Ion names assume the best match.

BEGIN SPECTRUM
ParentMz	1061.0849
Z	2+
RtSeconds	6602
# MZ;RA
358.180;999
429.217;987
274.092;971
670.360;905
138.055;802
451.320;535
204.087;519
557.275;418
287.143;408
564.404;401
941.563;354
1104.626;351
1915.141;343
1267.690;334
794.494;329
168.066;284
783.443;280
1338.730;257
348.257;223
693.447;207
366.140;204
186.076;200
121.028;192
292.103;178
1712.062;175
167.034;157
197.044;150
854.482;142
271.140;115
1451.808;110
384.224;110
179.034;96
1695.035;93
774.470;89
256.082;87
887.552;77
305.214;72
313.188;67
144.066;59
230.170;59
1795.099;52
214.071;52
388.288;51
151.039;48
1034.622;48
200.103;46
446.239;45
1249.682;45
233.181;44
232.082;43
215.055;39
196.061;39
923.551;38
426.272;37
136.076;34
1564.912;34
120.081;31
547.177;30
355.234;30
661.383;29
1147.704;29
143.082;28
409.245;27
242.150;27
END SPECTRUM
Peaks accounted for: 451.320 y1 +K(+304.21) | 564.404 y2 +L | 693.447 y3 +E | 794.494 y4 +T | 941.563 y5 +F | 1104.626 y6 +Y | 1267.690 y7 +Y | 1338.730 y8 +A | 1451.808 y9 +L | 287.143 b2 +(+42.01)-MI | 358.180 b3 +A | 429.217 b4 +A | 557.275 b5 +Q | 670.360 b6 +L | 783.443 b7 +L | 854.482 b8 +A | 923.551 y5-H2O | 1249.682 y7-H2O | 143.082 int AA | 200.103 int AQ | 242.150 int QL | 271.140 int AAQ | 313.188 int AQL | 355.234 int QLL | 384.224 int IAAQ | 426.272 int AQLL | 120.081 imm F | 136.076 imm Y | 305.214 whole tag
Top candidate: (+42.01)-MIAAQLLAYYFTELK(+304.21)
Chance of being right: 0.99
Modifications: acetylation on the N-terminus and a TMTpro tag on K15 | Mass error: +0.0 ppm | Explained intensity: 58% | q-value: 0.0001 | Protein match: Hexokinase-1 (Hk1, P05708) | Residues: 1-15 | Species: Rattus norvegicus | Measured neutral mass: 2120.155 Da | Order not shown by the fragments: M1-I2

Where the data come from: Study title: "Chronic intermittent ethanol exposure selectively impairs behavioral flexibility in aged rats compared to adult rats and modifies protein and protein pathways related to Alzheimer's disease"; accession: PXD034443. Biological source: Rattus norvegicus. Sample details: material: hippocampus; time: aged (70 weeks old at start); tmt mix: ethanol gavage and water gavage rats; fraction: 3. Protease: trypsin. Tandem mass spectra were obtained on Q Exactive HF.